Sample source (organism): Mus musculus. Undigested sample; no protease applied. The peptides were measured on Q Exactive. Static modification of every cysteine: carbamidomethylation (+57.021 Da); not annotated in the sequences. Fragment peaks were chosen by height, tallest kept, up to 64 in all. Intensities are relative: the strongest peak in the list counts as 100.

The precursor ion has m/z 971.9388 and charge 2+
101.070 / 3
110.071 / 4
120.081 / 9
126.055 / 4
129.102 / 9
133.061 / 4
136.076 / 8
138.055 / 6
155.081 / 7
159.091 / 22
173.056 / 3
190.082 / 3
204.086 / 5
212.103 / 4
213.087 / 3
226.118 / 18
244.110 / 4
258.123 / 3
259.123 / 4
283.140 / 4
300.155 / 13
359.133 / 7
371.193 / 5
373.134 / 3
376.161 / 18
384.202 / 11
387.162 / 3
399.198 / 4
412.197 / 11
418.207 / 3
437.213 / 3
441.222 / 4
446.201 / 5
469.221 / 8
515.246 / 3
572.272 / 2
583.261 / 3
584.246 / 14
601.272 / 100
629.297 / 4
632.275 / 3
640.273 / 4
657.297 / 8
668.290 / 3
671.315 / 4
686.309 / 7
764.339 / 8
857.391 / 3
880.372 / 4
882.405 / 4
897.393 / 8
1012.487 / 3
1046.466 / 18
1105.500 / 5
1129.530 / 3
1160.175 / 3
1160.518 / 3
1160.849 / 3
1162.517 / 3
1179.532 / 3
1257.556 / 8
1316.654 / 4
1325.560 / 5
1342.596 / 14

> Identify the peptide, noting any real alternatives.
DALAGSGNPNPQGYPGAWGN, probability 0.99

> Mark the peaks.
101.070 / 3 immonium Q
110.071 / 4 unassigned
120.081 / 9 unassigned
126.055 / 4 unassigned
129.102 / 9 unassigned
133.061 / 4 y1
136.076 / 8 immonium Y
138.055 / 6 unassigned
155.081 / 7 internal PG
159.091 / 22 immonium W
173.056 / 3 y2-NH3
190.082 / 3 y2
204.086 / 5 unassigned
212.103 / 4 internal NP
213.087 / 3 unassigned
226.118 / 18 internal PQ
244.110 / 4 internal WG
258.123 / 3 internal AW
259.123 / 4 unassigned
283.140 / 4 internal PQG
300.155 / 13 b3
359.133 / 7 y3-NH3
371.193 / 5 b4
373.134 / 3 unassigned
376.161 / 18 y3
384.202 / 11 unassigned
387.162 / 3 unassigned
399.198 / 4 unassigned
412.197 / 11 internal PGAW
418.207 / 3 unassigned
437.213 / 3 internal PNPQ
441.222 / 4 unassigned
446.201 / 5 internal PQGY
469.221 / 8 internal PGAWG
515.246 / 3 b6
572.272 / 2 b7
583.261 / 3 unassigned
584.246 / 14 y6-NH3
601.272 / 100 y6
629.297 / 4 unassigned
632.275 / 3 unassigned
640.273 / 4 unassigned
657.297 / 8 internal PNPQGY
668.290 / 3 unassigned
671.315 / 4 unassigned
686.309 / 7 b8
764.339 / 8 y7
857.391 / 3 unassigned
880.372 / 4 b10-NH3
882.405 / 4 unassigned
897.393 / 8 unassigned
1012.487 / 3 unassigned
1046.466 / 18 y10
1105.500 / 5 b12-NH3
1129.530 / 3 unassigned
1160.175 / 3 unassigned
1160.518 / 3 y11
1160.849 / 3 unassigned
1162.517 / 3 b13-NH3
1179.532 / 3 b13
1257.556 / 8 y12
1316.654 / 4 unassigned
1325.560 / 5 b14-NH3
1342.596 / 14 b14

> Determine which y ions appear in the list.
y1, y2, y3, y6, y7, y10, y11 and y12.

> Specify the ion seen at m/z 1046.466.
The ion observed at m/z 1046.466 is y10. It represents the last 10 residues (PQGYPGAWGN), charge 1+.

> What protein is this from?
Galectin-3 (Lgals3, P16110), residues 9 to 28.